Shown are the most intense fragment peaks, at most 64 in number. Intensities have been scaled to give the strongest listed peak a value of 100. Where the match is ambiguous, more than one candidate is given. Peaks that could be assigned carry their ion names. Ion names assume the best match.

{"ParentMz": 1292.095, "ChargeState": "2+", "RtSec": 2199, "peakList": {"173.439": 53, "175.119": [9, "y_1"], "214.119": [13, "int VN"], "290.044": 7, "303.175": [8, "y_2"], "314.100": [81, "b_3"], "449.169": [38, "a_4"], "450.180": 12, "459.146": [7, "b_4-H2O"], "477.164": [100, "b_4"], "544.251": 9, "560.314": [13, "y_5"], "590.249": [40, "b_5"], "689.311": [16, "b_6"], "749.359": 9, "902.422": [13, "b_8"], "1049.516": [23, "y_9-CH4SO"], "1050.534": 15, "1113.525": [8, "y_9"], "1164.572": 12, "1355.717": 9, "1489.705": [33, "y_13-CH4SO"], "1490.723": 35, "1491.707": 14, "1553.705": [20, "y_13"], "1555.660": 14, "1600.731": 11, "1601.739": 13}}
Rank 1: [+26.0157]-DGDYIVNVQPIDDGWM[+15.9949]YGTVQR
Assignment confidence: very low, 35%

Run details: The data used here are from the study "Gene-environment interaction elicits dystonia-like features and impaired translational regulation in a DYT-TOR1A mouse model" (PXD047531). This one is from Mus musculus. The protease used was trypsin. For these measurements the instrument was Orbitrap Fusion and fragmentation was done by HCD.